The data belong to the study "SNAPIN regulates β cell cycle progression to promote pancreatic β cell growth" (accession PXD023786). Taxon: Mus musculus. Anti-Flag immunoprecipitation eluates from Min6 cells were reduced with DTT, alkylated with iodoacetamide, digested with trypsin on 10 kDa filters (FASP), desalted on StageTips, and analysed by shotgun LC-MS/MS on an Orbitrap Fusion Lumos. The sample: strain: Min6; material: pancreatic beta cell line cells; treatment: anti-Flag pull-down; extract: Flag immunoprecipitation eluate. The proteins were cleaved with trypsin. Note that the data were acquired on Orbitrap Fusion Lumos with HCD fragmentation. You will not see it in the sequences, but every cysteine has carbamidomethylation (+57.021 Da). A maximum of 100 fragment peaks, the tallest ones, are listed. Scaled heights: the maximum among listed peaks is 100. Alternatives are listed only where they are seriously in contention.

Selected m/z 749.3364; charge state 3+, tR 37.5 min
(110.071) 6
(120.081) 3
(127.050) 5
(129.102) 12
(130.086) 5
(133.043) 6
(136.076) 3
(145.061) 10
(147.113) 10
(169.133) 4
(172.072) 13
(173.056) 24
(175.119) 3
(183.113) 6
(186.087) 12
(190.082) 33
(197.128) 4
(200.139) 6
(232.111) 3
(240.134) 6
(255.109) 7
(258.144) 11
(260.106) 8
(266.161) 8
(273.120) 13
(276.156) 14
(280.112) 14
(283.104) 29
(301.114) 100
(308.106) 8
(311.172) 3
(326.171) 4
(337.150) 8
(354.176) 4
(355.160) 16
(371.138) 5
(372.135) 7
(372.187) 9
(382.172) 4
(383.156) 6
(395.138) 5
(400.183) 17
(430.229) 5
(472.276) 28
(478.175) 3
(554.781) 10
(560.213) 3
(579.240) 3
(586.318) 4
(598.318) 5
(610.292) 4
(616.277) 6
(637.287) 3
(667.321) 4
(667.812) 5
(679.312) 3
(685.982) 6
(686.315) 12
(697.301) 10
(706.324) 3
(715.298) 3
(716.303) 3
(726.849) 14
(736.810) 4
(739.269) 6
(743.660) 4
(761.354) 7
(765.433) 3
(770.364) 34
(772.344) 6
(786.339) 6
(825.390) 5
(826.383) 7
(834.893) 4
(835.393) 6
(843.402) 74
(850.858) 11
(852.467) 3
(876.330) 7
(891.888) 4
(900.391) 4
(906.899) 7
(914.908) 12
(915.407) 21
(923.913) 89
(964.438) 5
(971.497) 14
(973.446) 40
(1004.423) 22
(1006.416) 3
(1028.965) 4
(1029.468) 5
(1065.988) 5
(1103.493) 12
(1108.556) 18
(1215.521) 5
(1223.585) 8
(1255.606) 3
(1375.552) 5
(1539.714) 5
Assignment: N(deam)GQVCFSTQDHKPCNPVEK, probability 0.98
Modified residues: deamidation on N1
Theoretical neutral mass: 2244.9892 Da
Intensity explained: 74%
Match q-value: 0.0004
Protein match: Protein phosphatase 1B (Ppm1b, P36993)
Position in protein: 159-177
Neutral mass: 2244.987 Da
Residues whose order the peaks leave open: T8-Q9, P13-C14, P16-V17
Peak identities: 110.071 (H immonium), 120.081 (F immonium), 129.102 (y1-H2O), 130.086 (y1-NH3), 133.043 (C(cam) immonium), 145.061 (a2), 147.113 (y1), 169.133 (int. PV-CO), 173.056 (b2), 186.087 (int. GQ), 197.128 (int. PV), 232.111 (int. VC-CO), 258.144 (y2-H2O), 260.106 (int. VC), 266.161 (int. HK), 273.120 (a3), 276.156 (y2), 280.112 (int. CF-CO), 283.104 (b3-H2O), 301.114 (b3), 308.106 (int. CF), 311.172 (int. NPV), 326.171 (int. PVE), 372.135 (int. PCN), 372.187 (a4), 382.172 (b4-H2O), 383.156 (b4-NH3), 395.138 (int. CFS), 400.183 (b4), 472.276 (y4), 554.781 (y9^2+), 560.213 (b5), 586.318 (y5), 667.321 (y11-H2O^2+), 667.812 (y11-NH3^2+), 697.301 (int. PCNPVE), 726.849 (y12^2+), 743.660 (parent-NH3^3+), 761.354 (y13-H2O^2+), 770.364 (y13^2+), 825.390 (y7-H2O), 826.383 (y7-NH3), 834.893 (y14-H2O^2+), 835.393 (y14-H2O^2+ isotope), 843.402 (y7), 914.908 (y15-H2O^2+), 915.407 (y15-NH3^2+), 923.913 (y15^2+), 964.438 (y16-H2O^2+), 971.497 (y8), 973.446 (y16^2+), 1028.965 (y17-NH3^2+), 1029.468 (y17-NH3^2+ isotope), 1065.988 (y18^2+), 1108.556 (y9), 1223.585 (y10), 1539.714 (y13)